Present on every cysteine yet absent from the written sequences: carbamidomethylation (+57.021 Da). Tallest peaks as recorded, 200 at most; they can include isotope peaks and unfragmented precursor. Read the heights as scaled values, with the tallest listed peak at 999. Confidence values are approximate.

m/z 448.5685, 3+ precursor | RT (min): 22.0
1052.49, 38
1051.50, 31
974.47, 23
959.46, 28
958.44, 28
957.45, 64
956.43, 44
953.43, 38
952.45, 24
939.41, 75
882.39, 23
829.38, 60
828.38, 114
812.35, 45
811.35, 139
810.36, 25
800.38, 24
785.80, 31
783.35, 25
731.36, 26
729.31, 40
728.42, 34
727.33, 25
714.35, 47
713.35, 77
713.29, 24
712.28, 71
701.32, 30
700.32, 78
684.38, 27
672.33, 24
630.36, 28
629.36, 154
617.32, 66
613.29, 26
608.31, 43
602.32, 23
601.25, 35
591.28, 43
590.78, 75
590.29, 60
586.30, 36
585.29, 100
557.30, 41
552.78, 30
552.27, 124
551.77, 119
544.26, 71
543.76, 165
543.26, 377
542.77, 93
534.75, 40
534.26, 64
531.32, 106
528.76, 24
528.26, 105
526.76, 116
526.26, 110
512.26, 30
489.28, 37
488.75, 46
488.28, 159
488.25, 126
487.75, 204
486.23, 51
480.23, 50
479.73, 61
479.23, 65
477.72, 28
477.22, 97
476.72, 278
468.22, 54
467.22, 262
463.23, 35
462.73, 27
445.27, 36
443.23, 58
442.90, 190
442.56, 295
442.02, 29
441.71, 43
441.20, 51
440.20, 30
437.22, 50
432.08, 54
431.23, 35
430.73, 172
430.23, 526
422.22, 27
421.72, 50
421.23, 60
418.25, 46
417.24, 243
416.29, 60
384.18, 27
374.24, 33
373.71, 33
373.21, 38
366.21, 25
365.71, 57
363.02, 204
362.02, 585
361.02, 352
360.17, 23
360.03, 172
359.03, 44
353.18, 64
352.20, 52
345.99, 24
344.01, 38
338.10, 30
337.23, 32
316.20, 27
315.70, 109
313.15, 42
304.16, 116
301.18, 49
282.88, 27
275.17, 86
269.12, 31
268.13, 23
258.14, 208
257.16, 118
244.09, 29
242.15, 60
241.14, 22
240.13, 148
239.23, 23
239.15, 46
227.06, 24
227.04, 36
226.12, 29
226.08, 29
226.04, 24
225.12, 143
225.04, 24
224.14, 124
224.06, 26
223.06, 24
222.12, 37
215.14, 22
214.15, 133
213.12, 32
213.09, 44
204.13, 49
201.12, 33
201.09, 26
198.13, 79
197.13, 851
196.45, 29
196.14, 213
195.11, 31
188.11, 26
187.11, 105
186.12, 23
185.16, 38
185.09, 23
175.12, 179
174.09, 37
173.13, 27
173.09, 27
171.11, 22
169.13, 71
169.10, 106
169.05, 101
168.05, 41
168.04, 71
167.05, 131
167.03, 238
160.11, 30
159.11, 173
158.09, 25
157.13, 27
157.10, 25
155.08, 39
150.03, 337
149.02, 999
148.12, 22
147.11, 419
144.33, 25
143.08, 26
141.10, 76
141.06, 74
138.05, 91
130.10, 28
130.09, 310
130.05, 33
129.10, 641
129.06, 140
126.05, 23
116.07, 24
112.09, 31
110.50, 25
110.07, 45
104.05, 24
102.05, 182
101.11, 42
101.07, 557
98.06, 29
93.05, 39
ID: QLQDEREAVQK (firm, 99%)
Calculated monoisotopic mass: 1342.6841 Da
Precursor mass error: -0.3 ppm
Backbone bonds with an ion: 9 of 10
Order not shown by the fragments: R6-E7
Interpreted peaks: 101.07 = a1, 101.11 = immonium K, 102.05 = immonium E, 112.09 = immonium R-NH3, 129.10 = y1-H2O, 130.09 = y1-NH3, 130.10 = y1-H2O iso1, 147.11 = y1, 148.12 = y1 iso1, 214.15 = a2, 224.14 = b2-H2O, 225.12 = b2-NH3, 242.15 = b2, 257.16 = y2-H2O, 258.14 = y2-NH3, 275.17 = y2, 352.20 = b3-H2O, 353.18 = b3-NH3, 365.71 = y6++, 366.21 = y6++ iso1, 374.24 = y3, 421.23 = y7-H2O++, 421.72 = y7-NH3++, 422.22 = y7-NH3++ iso1, 430.23 = y7++, 430.73 = y7++ iso1, 431.23 = y7++ iso2, 441.20 = b7-H2O++, 441.71 = b7-H2O++ iso1, 442.56 = prec-H2O+++, 442.90 = prec-H2O+++ iso1, 445.27 = y4, 467.22 = b4-H2O, 468.22 = b4-H2O iso1, 476.72 = b8-H2O++, 477.22 = b8-H2O++ iso1, 477.72 = b8-H2O++ iso2, 479.23 = y8-NH3++, 479.73 = y8-NH3++ iso1, 480.23 = y8-NH3++ iso2, 486.23 = int. EREA, 487.75 = y8++, 488.25 = y8++ iso1, 488.75 = y8++ iso2, 526.26 = b9-H2O++, 526.76 = b9-H2O++ iso1, 542.77 = y9-H2O++, 543.26 = y9-NH3++, 543.76 = y9-NH3++ iso1, 544.26 = y9-NH3++ iso2, 551.77 = y9++, 552.27 = y9++ iso1, 552.78 = y9++ iso2, 590.29 = b10-H2O++, 590.78 = b10-NH3++, 591.28 = b10-NH3++ iso1, 608.31 = y10++, 882.39 = b7-NH3, 952.45 = b8-H2O, 953.43 = b8-NH3, 957.45 = y8-NH3, 958.44 = y8-NH3 iso1, 974.47 = y8, 1051.50 = b9-H2O, 1052.49 = b9-NH3

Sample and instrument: This sample is of Sparus aurata origin. Sample details: material: skin mucus; treatment: hypoxia. The peptides come from proteins digested with trypsin. Instrument: Q Exactive.